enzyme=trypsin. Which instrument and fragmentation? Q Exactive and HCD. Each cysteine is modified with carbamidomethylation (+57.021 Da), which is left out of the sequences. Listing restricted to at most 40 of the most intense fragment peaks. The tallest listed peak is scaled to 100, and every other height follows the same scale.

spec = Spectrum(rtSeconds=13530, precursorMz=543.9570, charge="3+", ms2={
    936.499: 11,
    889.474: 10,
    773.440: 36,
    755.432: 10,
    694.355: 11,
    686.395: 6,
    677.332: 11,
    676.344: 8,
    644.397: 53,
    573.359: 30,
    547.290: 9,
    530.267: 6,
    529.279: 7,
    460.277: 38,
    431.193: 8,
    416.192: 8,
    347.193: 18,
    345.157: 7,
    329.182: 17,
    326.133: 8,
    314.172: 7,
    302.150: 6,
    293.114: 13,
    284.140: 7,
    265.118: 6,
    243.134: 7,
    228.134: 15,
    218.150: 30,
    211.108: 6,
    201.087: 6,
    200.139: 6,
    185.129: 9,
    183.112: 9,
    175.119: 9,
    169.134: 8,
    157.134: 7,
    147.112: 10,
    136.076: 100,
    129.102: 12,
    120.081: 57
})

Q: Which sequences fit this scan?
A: LNFTAFYEALLEAK [firm]

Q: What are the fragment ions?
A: 120.081: F immonium; 129.102: y1-H2O; 136.076: Y immonium; 147.112: y1; 157.134: internal-AL-CO; 185.129: internal-AL; 200.139: a2; 201.087: internal-EA; 211.108: b2-NH3; 218.150: y2; 228.134: b2; 243.134: internal-LE; 265.118: internal-YE-CO; 293.114: internal-YE; 314.172: internal-EAL; 329.182: y3-H2O; 347.193: y3; 460.277: y4; 529.279: b5-H2O; 547.290: b5; 573.359: y5; 644.397: y6; 676.344: b6-H2O; 677.332: b6-NH3; 694.355: b6; 755.432: y7-H2O; 773.440: y7; 936.499: y8

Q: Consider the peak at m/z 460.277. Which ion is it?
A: m/z 460.277: y4, the last 4 residues (LEAK), charge 1+.

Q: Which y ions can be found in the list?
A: y1, y2, y3, y4, y5, y6, y7 and y8.

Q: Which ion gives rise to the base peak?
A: m/z 136.076 is labelled Y immonium, which refers to the immonium ion of tyrosine.

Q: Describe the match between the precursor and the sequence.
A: Against the calculated m/z of 543.9556, the error is +2.5 ppm.